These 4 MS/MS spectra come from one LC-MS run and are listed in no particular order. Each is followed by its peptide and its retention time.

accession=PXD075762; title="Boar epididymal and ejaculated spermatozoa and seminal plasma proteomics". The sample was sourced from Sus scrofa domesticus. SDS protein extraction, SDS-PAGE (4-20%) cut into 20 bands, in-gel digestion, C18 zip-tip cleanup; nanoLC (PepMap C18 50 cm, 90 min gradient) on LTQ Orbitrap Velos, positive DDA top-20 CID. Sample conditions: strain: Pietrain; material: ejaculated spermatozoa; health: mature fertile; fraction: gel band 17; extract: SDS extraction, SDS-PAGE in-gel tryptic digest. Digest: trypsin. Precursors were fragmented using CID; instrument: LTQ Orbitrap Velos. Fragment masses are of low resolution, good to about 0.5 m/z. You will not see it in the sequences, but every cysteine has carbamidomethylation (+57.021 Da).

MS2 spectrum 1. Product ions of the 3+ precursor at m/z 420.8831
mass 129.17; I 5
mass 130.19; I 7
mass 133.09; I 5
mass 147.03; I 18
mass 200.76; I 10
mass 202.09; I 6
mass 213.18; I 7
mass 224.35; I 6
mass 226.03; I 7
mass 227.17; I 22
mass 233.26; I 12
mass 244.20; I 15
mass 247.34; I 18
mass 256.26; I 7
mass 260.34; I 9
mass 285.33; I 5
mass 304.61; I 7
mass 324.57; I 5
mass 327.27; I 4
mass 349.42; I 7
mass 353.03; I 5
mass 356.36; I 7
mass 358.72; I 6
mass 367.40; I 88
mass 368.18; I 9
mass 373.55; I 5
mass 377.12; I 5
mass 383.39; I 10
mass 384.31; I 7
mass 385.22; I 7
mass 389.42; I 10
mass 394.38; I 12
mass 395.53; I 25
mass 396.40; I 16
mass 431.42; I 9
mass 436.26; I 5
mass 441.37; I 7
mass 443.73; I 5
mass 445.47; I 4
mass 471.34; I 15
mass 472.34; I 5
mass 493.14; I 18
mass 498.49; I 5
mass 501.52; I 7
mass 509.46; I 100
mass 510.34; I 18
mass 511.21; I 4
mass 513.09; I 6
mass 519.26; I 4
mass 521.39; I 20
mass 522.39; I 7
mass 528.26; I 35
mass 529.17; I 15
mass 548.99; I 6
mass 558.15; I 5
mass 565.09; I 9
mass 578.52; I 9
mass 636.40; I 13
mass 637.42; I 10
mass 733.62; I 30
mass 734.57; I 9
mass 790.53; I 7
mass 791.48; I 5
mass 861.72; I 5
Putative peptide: DQRAGPDNFLK
Confidence: confident
Ions assigned:
y9^2 509.46
y6^2 367.40
b5 528.26
y6 733.62
b2-17 227.17
y4 521.39
b5 isotope 529.17
b4 471.34
b2 244.20
y5 636.40
y3-18 389.42
b3^2 200.76
y2 260.34
y8^2 431.42
y6 isotope 734.57
y7 790.53
y1-17 130.19
y4 isotope 522.39
y1-18 129.17
b4 isotope 472.34
y7 isotope 791.48
Recorded at 33.5 min

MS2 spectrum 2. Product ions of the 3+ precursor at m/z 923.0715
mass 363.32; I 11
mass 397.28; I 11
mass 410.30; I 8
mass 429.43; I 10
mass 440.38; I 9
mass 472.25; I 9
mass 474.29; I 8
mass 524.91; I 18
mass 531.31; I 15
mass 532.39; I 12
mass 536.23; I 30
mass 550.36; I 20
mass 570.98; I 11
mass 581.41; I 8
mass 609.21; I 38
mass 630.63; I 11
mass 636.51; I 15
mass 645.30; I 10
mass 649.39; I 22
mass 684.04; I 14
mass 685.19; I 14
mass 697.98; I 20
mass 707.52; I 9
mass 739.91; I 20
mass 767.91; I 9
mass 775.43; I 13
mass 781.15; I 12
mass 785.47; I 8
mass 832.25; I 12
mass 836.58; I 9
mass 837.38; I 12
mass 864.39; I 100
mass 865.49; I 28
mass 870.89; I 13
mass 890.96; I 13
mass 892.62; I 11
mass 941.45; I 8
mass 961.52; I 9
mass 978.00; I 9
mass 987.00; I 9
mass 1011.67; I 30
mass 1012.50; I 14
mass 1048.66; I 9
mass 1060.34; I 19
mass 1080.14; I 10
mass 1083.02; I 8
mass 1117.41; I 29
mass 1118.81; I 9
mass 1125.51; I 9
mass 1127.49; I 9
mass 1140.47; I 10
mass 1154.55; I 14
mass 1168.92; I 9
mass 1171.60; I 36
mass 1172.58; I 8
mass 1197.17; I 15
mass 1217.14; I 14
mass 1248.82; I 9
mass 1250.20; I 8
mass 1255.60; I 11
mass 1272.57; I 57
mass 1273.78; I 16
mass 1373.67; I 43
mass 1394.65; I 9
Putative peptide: (+42.01)-ADSRHPSAPSCWTTCTNFLCTQK
Confidence: confident
Ions assigned:
b8 864.39
y10 1272.57
y11 1373.67
b5 609.21
y9 1171.60
y4 536.23
b8 isotope 865.49
y5 649.39
b12^2 697.98
b10^2 524.91
y9-17 1154.55
b7-18 775.43
y10-17 1255.60
b7^2 397.28
y18^2 1080.14
b9 961.52
b12 1394.65
b4 472.25
y9 isotope 1172.58
a5 581.41
Recorded at 55.4 min

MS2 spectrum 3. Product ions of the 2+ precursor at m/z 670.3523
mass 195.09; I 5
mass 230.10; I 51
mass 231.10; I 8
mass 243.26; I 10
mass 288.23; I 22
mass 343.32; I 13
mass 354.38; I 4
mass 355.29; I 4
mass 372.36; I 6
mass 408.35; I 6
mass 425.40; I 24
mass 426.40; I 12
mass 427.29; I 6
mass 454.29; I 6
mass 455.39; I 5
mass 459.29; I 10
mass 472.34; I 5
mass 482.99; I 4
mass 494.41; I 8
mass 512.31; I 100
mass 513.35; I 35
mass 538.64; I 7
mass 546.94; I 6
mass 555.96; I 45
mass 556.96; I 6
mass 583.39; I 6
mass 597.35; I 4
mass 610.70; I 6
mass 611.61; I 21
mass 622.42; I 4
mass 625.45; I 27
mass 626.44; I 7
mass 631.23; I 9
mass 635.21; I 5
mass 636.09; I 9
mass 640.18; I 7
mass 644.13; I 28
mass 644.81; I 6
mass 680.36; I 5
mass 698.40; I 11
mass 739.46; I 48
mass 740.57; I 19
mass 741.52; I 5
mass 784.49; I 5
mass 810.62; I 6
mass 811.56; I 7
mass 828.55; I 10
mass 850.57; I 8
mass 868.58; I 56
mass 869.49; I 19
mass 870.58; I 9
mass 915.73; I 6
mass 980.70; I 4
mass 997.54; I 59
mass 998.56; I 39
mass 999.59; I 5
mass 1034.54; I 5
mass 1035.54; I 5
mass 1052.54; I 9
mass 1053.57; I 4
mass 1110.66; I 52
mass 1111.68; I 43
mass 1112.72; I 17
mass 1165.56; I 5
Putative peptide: TQLEENISHLR
Confidence: confident
Ions assigned:
y4 512.31
y8 997.54
y7 868.58
y9 1110.66
b2 230.10
y6 739.46
y9^2 555.96
y9 isotope 1111.68
y8 isotope 998.56
y4 isotope 513.35
y5 625.45
y3 425.40
y2 288.23
y7 isotope 869.49
y6 isotope 740.57
b3 343.32
b6-17 698.40
b7 828.55
b9 1052.54
y7-18 850.57
y4-18 494.41
y5 isotope 626.44
b7-17 811.56
b4-18 454.29
y3-17 408.35
b9-17 1035.54
b4 472.34
b9-18 1034.54
b10 1165.56
b9 isotope 1053.57
Recorded at 34.4 min

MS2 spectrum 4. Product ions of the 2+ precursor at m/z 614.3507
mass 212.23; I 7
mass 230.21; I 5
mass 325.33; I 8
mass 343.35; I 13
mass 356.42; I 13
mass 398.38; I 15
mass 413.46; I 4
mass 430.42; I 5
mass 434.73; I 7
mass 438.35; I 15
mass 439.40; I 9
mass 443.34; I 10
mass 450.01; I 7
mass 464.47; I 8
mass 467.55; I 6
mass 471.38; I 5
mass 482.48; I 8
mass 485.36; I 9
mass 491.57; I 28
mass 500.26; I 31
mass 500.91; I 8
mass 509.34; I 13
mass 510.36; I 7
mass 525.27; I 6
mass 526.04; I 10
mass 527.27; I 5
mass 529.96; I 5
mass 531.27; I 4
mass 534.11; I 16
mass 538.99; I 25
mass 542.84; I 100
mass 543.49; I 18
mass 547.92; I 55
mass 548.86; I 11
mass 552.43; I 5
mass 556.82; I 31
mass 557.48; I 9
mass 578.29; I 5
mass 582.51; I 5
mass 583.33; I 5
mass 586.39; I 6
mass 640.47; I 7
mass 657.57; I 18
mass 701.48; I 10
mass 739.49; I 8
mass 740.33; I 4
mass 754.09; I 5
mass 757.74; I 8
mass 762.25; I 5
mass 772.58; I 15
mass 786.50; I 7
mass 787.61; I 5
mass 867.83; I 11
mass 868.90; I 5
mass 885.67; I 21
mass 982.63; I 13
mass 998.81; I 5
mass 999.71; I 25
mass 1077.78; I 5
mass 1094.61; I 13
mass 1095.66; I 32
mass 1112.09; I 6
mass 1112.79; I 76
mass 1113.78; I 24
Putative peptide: QTIIATEKNIP
Confidence: confident
Ions assigned:
b10 1112.79
b10-18^2 547.92
b10-17 1095.66
b10^2 556.82
y9^2 or b9^2 500.26
b9 999.71
b10 isotope 1113.78
y8 or b8 885.67
y7 772.58
b4-18 438.35
y3 or b3 343.35
b9-17 982.63
y8^2 or b8^2 443.34
y6 701.48
b7-18 739.49
b2-18 212.23
y5-18 582.51
b2 230.21
y9 998.81
y4 471.38
b7-18 isotope 740.33
Recorded at 41.2 min